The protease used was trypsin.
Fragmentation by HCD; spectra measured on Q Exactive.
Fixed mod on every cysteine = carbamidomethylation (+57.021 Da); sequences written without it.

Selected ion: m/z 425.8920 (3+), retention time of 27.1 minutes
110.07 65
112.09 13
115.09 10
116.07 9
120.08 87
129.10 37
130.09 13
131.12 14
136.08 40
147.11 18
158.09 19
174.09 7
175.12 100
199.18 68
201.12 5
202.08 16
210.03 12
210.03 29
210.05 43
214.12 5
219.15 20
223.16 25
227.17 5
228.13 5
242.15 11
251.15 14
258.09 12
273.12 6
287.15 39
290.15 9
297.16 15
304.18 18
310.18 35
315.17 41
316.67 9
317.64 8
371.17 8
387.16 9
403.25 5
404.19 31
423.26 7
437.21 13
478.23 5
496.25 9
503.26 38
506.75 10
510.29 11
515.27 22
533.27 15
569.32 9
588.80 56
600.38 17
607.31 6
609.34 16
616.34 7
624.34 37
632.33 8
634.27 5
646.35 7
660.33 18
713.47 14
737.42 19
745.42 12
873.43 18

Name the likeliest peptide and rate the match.
VFRPCIVNDR, 99%

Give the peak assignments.
* 175.12 = y1
* 120.08 = imm F
* 588.80 = y9++
* 503.26 = y4
* 404.19 = y3
* 515.27 = y8++
* 219.15 = a2
* 158.09 = y1-NH3
* 873.43 = y7
* 660.33 = b5
* 437.21 = y7++
* 112.09 = imm R-NH3
* 506.75 = y8-NH3++
* 387.16 = y3-NH3
* 290.15 = y2
* 632.33 = a5
* 371.17 = internal PCI
* 616.34 = y5
* 273.12 = y2-NH3
* 403.25 = b3

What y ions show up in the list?
y1, y2, y3, y4, y5, y7, y8 and y9.

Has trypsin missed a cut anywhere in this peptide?
The peptide contains none.